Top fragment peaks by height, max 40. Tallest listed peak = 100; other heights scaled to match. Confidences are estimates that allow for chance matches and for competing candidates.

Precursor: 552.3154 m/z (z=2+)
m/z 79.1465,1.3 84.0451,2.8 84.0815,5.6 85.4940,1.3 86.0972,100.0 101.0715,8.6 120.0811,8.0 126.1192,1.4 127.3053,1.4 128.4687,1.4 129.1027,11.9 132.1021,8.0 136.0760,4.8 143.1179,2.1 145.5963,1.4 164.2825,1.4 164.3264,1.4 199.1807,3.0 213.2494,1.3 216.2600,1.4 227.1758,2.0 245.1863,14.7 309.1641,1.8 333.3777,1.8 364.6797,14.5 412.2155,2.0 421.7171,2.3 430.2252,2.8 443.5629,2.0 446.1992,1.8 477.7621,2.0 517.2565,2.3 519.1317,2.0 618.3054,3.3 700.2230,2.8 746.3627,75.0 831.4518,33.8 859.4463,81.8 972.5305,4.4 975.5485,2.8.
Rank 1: QRMTTQLLL (prob. 99%)
Mods: none; Error: -0.6 ppm; Explained intensity: 84%; Source protein: Folate receptor alpha (FOLR1, P15328); Residues: 3-11; Order not shown by the fragments: Q1-T4
Peak assignments: y1 132.1021 | y2 245.1863 | b4 517.2565 | b5 618.3054 | b6 746.3627 | b7 859.4463 | b7^2+ 430.2252 | b8 972.5305 | y2-H2O 227.1758 | b6-H2O^2+ 364.6797 | b7-NH3^2+ 421.7171 | b8-H2O^2+ 477.7621 | a1 101.0715 | a7 831.4518 | imm(Q-NH3) 84.0451 | imm(L/I) 86.0972

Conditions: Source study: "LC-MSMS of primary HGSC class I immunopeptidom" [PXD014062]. Biological source: Homo sapiens. Protease: none. These spectra were measured on Q Exactive HF.